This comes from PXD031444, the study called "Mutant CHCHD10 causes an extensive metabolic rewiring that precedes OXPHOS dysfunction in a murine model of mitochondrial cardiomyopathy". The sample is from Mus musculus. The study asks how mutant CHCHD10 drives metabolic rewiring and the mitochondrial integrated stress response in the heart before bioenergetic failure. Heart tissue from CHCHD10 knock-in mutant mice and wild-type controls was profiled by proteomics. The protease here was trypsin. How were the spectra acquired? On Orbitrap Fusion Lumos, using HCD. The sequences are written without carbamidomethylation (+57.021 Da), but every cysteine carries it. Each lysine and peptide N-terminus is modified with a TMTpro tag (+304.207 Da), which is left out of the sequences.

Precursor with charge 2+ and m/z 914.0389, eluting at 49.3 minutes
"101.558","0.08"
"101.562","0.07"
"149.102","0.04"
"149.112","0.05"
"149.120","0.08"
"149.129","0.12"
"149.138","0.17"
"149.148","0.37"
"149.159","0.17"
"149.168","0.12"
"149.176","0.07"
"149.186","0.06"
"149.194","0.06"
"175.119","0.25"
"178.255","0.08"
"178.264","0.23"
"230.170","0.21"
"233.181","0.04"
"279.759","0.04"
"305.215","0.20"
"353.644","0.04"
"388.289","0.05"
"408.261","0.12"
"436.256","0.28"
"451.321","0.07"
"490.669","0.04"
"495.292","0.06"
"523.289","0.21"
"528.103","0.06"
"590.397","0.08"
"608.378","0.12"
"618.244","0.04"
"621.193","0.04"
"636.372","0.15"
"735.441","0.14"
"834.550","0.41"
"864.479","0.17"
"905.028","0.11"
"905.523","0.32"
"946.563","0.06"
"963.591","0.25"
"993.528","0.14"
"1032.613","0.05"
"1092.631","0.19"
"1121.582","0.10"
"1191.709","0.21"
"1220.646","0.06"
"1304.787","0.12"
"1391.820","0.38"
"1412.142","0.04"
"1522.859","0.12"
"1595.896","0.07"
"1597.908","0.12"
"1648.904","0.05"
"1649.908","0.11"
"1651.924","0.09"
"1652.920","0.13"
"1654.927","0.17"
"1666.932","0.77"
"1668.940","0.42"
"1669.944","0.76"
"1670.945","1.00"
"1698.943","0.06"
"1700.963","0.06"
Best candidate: MSLVEEGAVKR (high)
Precursor error: +2.8 ppm; Intensity explained: 39%; Cleavages seen: 9 of 10; Precursor neutral mass: 1826.063 Da; Order taken from the database: G7-A8
Explained peaks: y1 at 175.12, y5 at 834.55, y6 at 963.59, y7 at 1092.63, y8 at 1191.71, y9 at 1304.79, y10 at 1391.82, b1 at 436.26, b2 at 523.29, b3 at 636.37, b4 at 735.44, b5 at 864.48, b6 at 993.53, b8 at 1121.58, b9 at 1220.65, y2-NH3 at 590.40, y6-NH3 at 946.56, a1 at 408.26, a2 at 495.29, a3 at 608.38, p-H2O++ at 905.03, p-NH3++ at 905.52, tag ion at 305.22